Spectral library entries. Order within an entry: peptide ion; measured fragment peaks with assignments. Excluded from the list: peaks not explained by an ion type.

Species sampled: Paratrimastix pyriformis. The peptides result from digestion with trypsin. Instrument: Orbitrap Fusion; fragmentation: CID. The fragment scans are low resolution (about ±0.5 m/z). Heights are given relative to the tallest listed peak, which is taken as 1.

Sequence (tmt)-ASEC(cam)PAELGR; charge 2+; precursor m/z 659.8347
<301.29, 0.08> <b1>
<328.25, 0.04> <y3-NH3>
<345.22, 0.30> <y3>
<388.25, 0.09> <b2>
<474.17, 0.06> <y4>
<489.15, 0.06> <a3>
<517.18, 0.26> <b3>
<642.12, 0.41> <y6>
<649.27, 0.11> <a4>
<650.79, 1.00> <precursor-H2O++>
<677.17, 0.34> <b4>
<785.24, 0.05> <y7-NH3>
<802.25, 0.27> <y7>
<845.22, 0.12> <b6>
<931.43, 0.10> <y8>
<974.43, 0.54> <b7>
<1018.53, 0.24> <y9>
<1087.48, 0.11> <b8>
<1144.54, 0.16> <b9>
Conf.: 99%

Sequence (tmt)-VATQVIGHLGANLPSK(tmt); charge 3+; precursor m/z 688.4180
<329.25, 0.04> <b1>
<376.26, 0.15> <y1>
<518.36, 0.43> <b8++>
<560.34, 0.97> <y3>
<561.42, 0.10> <y3 iso1>
<574.89, 0.43> <b9++>
<583.35, 0.06> <y9++>
<611.79, 0.08> <y10++>
<629.46, 0.09> <b4>
<638.93, 0.32> <b11++>
<682.46, 0.10> <precursor-H2O+++>
<696.26, 0.13> <b12++>
<728.43, 0.13> <b5>
<752.61, 1.00> <b13++>
<787.40, 0.16> <y5>
<841.56, 0.17> <b6>
<858.49, 0.07> <y6>
<898.54, 0.17> <b7>
<915.67, 0.42> <y7>
<1028.71, 0.12> <y8>
Conf.: 99%

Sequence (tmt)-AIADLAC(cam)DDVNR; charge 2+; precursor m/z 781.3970
<301.24, 0.17> <b1>
<388.15, 0.22> <y3>
<503.25, 0.41> <y4>
<600.25, 0.33> <b4>
<713.35, 0.17> <b5>
<772.35, 1.00> <precursor-H2O++>
<962.46, 0.37> <y8>
<1059.49, 0.20> <b8>
<1077.25, 0.11> <y9>
<1148.48, 0.12> <y10>
<1174.58, 0.24> <b9>
<1387.46, 0.12> <b11>
Conf.: 99%